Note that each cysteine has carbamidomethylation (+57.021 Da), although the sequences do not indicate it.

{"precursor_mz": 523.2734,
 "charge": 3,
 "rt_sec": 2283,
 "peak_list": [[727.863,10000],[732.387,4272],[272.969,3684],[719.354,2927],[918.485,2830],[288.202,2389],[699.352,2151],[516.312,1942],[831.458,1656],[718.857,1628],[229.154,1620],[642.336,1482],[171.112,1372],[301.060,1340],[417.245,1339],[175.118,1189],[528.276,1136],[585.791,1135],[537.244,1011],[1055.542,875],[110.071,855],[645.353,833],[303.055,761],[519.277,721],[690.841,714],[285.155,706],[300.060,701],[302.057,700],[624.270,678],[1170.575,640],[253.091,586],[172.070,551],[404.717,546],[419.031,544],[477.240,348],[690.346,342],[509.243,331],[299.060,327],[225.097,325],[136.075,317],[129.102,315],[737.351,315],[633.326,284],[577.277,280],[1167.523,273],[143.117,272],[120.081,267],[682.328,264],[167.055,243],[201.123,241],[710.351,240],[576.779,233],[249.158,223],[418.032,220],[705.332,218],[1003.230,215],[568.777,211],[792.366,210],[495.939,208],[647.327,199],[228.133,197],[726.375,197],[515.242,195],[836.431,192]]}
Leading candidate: IGNLDHSVSEVELR [0.99]
Backbone bonds with an ion: 13 of 13 | Protein match: Putative RNA-binding protein 15B (RBM15B, Q8NDT2) | Protein positions: 341-354
Peak labels: y13++ 727.863; y6 732.387; y8 918.485; y2 288.202; y12++ 699.352; y4 516.312; y7 831.458; y13-H2O++ 718.857; y11++ 642.336; b2 171.112; y3 417.245; y1 175.118; y9++ 528.276; y10++ 585.791; y9 1055.542; H immonium 110.071; y5 645.353; y12-NH3++ 690.841; b3 285.155; y10 1170.575; DH internal 253.091; GN internal 172.070; y12-H2O++ 690.346; HS internal 225.097; b7 737.351; y11-H2O++ 633.326; y10-NH3++ 577.277; a2 143.117; y10-H2O++ 576.779; NL internal 228.133; b8 836.431

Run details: The sample derives from Homo sapiens. MS2 fragmentation method: HCD.